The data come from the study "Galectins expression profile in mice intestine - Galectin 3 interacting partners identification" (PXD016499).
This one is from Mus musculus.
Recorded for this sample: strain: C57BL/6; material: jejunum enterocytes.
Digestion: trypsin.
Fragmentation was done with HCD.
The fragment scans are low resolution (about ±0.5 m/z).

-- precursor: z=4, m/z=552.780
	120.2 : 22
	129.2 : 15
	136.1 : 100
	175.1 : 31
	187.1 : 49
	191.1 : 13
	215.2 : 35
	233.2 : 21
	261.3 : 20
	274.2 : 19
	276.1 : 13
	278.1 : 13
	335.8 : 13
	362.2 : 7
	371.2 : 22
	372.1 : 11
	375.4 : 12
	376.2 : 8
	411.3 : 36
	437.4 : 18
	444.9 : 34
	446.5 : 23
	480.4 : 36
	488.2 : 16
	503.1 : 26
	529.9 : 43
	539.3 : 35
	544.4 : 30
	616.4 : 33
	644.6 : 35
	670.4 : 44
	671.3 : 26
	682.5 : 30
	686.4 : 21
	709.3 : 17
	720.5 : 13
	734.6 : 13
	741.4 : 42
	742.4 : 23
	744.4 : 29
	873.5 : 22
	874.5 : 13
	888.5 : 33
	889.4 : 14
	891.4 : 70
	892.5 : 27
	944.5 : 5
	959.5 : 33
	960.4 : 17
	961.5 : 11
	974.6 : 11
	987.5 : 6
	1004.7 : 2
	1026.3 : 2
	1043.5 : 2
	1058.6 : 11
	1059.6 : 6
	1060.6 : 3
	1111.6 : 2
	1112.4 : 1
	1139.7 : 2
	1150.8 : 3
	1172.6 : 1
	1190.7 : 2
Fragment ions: 175.1 y1 +R; 274.2 y2 +V; 411.3 y3 +H; 539.3 y4 +Q; 670.4 y5 +M; 335.8 y5++; 741.4 y6 +A; 371.2 y6++; 888.5 y7 +F; 444.9 y7++; 959.5 y8 +A; 480.4 y8++; 1058.6 y9 +V; 529.9 y9++; 644.6 y17+++; 682.5 y18+++ +N; 278.1 b2 +YN; 734.6 b13++; 362.2 y6-H2O++; 616.4 b11-H2O++; 120.2 imm(F); 136.1 imm(Y); 742.4 y6 isotope; 889.4 y7 isotope; 960.4 y8 isotope; 1059.6 y9 isotope
Assignment: YNGDRSKESLVAFAMQHVR
Estimated probability: 0.99
Mods: none; Molecular formula: C95H150N30O29S; Matched intensity: 55%; Backbone bonds with an ion: 11 of 18; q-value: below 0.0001; Species: Mus musculus; Order taken from the database: G3-L10